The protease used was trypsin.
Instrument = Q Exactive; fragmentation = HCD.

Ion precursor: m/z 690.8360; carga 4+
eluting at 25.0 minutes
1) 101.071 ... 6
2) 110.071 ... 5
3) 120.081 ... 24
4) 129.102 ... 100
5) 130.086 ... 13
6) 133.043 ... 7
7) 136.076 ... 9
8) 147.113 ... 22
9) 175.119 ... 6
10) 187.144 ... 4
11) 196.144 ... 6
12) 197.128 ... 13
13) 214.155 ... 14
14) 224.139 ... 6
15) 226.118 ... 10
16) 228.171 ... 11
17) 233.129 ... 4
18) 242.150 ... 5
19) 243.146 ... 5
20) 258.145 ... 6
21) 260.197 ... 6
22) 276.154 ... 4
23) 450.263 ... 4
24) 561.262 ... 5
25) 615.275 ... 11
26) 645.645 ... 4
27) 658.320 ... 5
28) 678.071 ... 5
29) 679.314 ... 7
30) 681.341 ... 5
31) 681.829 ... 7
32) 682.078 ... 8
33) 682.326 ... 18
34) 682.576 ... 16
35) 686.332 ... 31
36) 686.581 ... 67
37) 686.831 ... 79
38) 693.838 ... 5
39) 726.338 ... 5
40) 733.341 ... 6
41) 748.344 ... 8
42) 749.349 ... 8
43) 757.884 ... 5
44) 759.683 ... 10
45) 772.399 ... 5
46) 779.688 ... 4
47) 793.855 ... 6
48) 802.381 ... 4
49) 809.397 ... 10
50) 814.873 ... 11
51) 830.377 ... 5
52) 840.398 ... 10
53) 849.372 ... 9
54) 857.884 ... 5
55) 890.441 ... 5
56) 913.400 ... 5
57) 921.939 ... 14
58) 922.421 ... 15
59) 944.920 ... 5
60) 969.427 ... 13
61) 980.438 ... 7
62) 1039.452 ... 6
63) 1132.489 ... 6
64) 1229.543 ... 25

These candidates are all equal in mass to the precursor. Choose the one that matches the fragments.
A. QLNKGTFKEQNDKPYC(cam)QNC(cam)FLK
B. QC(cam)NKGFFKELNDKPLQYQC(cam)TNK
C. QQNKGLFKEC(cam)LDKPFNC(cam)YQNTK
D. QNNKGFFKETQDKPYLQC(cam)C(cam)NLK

A: QLNKGTFKEQNDKPYC(cam)QNC(cam)FLK. Matched b and y fragment ions: 16 for A, 1 for B, 1 for C and 2 for D.

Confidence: confident, 99%
Interpreted peaks: a1 (101.071); Imm-F (120.081); y1-H2O (129.102); y1-NH3 (130.086); Imm-C(cam) (133.043); Imm-Y (136.076); y1 (147.113); a2 (214.155); b2-H2O (224.139); b2 (242.150); NK internal (243.146); KE internal (258.145); y2 (260.197); b8-H2O++ (450.263); y9++ (615.275); y10++ (679.314); y5 (681.341); parent-H2O++++ (686.332); parent-NH3++++ (686.581); parent-NH3++++ isotope (686.831); b12-NH3++ (693.838); b13-NH3++ (757.884); y18+++ (759.683); b7-NH3 (772.399); y12++ (793.855); y19+++ (802.381); y6 (809.397); y20+++ (840.398); y13-NH3++ (849.372); y13++ (857.884); y14-H2O++ (913.400); y14++ (922.421); y7 (969.427); y8 (1132.489); y9 (1229.543)